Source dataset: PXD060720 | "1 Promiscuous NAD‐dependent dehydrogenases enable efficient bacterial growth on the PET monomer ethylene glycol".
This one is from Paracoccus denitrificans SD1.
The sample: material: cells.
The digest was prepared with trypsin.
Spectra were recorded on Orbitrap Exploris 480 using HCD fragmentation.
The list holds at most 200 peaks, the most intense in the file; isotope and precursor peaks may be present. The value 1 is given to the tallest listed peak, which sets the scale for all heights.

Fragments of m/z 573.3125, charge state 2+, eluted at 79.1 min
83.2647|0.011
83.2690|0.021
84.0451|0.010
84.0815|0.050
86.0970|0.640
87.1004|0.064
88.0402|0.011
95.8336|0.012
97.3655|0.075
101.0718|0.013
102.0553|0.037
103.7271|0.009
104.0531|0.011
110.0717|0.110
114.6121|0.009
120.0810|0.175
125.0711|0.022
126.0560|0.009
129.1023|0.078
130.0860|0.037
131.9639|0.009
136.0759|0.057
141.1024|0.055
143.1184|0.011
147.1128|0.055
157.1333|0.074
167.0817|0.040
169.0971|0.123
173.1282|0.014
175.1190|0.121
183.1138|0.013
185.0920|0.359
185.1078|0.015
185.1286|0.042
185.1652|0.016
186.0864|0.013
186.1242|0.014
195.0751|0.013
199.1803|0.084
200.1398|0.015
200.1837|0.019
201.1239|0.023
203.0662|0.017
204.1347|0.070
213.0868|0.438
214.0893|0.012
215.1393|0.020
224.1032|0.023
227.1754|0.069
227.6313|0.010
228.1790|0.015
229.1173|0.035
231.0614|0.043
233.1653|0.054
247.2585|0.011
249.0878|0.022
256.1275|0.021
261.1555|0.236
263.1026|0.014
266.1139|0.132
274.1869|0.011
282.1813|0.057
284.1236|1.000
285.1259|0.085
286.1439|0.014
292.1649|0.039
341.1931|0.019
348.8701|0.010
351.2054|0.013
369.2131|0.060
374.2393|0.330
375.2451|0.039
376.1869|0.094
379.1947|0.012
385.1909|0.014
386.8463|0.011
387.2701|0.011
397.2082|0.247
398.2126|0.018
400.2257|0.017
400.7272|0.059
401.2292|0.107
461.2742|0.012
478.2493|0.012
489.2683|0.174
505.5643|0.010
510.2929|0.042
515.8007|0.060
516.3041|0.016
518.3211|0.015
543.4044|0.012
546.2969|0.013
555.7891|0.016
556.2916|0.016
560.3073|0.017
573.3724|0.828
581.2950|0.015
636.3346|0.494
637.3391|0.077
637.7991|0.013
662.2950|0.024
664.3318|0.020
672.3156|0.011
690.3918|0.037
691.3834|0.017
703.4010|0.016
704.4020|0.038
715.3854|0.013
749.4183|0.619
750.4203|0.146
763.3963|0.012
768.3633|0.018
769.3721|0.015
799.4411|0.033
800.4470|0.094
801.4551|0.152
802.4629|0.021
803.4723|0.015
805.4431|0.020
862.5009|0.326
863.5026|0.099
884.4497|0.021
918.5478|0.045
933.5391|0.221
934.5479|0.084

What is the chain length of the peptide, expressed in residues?
Residue count: 11.

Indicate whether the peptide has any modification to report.
None to report.

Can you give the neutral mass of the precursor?
Evaluating 2 × (m/z − 1.00728) gives 1144.610 Da.

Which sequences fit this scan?
DPALIFDLGGK
Reliability: 99%

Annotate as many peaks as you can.
84.0815 [Imm-K-NH3] | 86.0970 [Imm-L/I] | 87.1004 [Imm-L/I iso1] | 88.0402 [a1] | 120.0810 [Imm-F] | 129.1023 [y1-H2O] | 130.0860 [y1-NH3] | 141.1024 [PA-CO internal] | 147.1128 [y1] | 157.1333 [AL-CO internal] | 169.0971 [PA internal] | 185.0920 [a2] | 185.1286 [AL internal] | 186.1242 [y2-H2O] | 195.0751 [b2-H2O] | 199.1803 [LI-CO internal] | 200.1837 [LI-CO internal iso1] | 201.1239 [DL-CO internal] | 204.1347 [y2] | 213.0868 [b2] | 214.0893 [b2 iso1] | 227.1754 [LI internal] | 228.1790 [LI internal iso1] | 229.1173 [DL internal] | 256.1275 [a3] | 261.1555 [y3] | 263.1026 [FD internal] | 266.1139 [b3-H2O] | 282.1813 [PAL internal] | 284.1236 [b3] | 285.1259 [b3 iso1] | 369.2131 [a4] | 374.2393 [y4] | 375.2451 [y4 iso1] | 376.1869 [IFD internal] | 379.1947 [b4-H2O] | 397.2082 [b4] | 398.2126 [b4 iso1] | 489.2683 [y5] | 510.2929 [b5] | 515.8007 [y10^2+] | 516.3041 [y10^2+ iso1] | 636.3346 [y6] | 637.3391 [y6 iso1] | 749.4183 [y7] | 750.4203 [y7 iso1] | 862.5009 [y8] | 863.5026 [y8 iso1] | 933.5391 [y9] | 934.5479 [y9 iso1]

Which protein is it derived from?
Nucleoside-binding protein (Pden_0528, A1AZE6), residues 23 to 33.

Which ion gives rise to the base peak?
It is b3 at m/z 284.1236: the first 3 residues (DPA), charge 1+.

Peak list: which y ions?
y1, y2, y3, y4, y5, y6, y7, y8, y9 and y10.